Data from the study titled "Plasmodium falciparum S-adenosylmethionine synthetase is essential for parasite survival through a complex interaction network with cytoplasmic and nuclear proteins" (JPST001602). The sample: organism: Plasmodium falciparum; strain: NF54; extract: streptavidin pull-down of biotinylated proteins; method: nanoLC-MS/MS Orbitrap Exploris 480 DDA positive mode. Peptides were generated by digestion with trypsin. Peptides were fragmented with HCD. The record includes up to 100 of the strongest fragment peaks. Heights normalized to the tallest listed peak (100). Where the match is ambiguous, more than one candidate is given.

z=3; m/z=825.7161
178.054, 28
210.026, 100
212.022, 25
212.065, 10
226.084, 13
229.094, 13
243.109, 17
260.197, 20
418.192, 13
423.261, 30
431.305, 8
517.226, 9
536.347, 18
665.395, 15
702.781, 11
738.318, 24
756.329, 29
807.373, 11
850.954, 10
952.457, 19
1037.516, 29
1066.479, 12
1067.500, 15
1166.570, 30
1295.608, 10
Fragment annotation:
260.197,y2
423.261,y3
536.347,y4
665.395,y5
1037.516,y8
1166.570,y9
1295.608,y10
243.109,b2
756.329,b7
952.457,b9
226.084,b2-NH3
738.318,b7-H2O
418.192,b8-H2O++
229.094,int. NN
Best match: NQSTHSTPVNNEEDQEELYIK
Certainty: 99%
Modified residues: none | Formula: C103H159N29O42 | Observed mass: 2474.126 Da | Termini: one end was not made by the enzyme